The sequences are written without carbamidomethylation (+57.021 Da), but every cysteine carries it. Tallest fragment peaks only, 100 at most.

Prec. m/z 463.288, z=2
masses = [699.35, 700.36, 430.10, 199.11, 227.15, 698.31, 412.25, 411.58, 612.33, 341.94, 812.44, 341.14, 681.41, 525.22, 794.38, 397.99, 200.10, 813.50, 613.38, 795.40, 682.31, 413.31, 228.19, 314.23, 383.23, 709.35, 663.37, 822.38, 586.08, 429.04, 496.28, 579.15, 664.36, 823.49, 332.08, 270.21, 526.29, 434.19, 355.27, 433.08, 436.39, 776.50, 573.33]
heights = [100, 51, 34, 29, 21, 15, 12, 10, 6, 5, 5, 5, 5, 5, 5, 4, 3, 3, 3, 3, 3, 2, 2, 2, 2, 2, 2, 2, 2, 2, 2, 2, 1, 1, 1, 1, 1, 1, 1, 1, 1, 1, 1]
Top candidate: LLSSLGGFK[+4.0251], 99%
Modifications: a SILAC label on K9 | Matched intensity: 71% | Cleavages seen: 5 of 8 | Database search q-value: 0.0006 | From protein: Stalled ribosome sensor GCN1 (GCN1, Q92616) | Protein's organism: Homo sapiens | Precursor neutral mass: 924.561 Da
Fragment ions:
199.11: a2
227.15: b2
314.23: b3
341.14: y7-H2O^2
383.23: b4-H2O
412.25: y4
413.31: y4 13C
525.22: y5
526.29: y5 13C
612.33: y6
613.38: y6 13C
681.41: y7-H2O
699.35: y7
700.36: y7 13C
794.38: y8-H2O
812.44: y8
813.50: y8 13C

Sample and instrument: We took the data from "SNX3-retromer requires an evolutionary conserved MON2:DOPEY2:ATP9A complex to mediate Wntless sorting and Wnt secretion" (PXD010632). The analysed material came from Homo sapiens. The sample: strain: RPE-1; material: cell lysate; extract: GFP nanotrap immunoprecipitation; silac channels: GFP (light), GFP-SNX3 (medium), GFP-SNX12 (heavy). Digestion of the proteins employed trypsin. Fragmentation: CID; instrument: LTQ Orbitrap Velos. Fragment masses are of low resolution, good to about 0.5 m/z.